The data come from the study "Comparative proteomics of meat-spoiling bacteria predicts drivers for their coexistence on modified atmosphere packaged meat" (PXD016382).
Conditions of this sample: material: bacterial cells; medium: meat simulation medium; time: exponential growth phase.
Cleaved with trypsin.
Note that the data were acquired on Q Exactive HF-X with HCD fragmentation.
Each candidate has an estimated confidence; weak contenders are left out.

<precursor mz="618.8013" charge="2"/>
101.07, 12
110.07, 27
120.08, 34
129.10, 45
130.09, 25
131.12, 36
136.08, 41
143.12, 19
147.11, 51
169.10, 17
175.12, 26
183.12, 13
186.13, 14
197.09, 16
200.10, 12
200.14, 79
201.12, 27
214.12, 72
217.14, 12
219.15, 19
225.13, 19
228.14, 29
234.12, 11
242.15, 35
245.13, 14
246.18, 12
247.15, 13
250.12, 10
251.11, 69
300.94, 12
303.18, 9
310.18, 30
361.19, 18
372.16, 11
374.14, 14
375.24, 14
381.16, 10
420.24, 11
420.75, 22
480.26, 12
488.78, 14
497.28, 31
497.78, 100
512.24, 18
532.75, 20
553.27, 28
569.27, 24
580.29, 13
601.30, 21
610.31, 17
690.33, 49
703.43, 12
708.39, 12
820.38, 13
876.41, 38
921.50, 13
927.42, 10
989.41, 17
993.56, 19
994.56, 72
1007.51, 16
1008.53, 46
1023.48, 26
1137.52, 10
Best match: VNFWHNEYK
Conf.: confident
Formula: C59H77N15O15 | Calculated mass: 1235.5724 Da | Share of listed intensity explained: 36% | Measured neutral mass: 1235.588 Da | Order not fixed by the main ion series: N6-E7
Annotated peaks: 110.07 (imm. H), 120.08 (imm. F), 129.10 (y1-H2O), 130.09 (y1-NH3), 136.08 (imm. Y), 147.11 (y1), 186.13 (a2), 197.09 (b2-NH3), 214.12 (b2), 310.18 (y2), 361.19 (b3), 381.16 (int. HNE), 512.24 (y7(2+)), 553.27 (y4), 569.27 (y8(2+)), 690.33 (y5), 876.41 (y6), 927.42 (b7), 1023.48 (y7), 1137.52 (y8)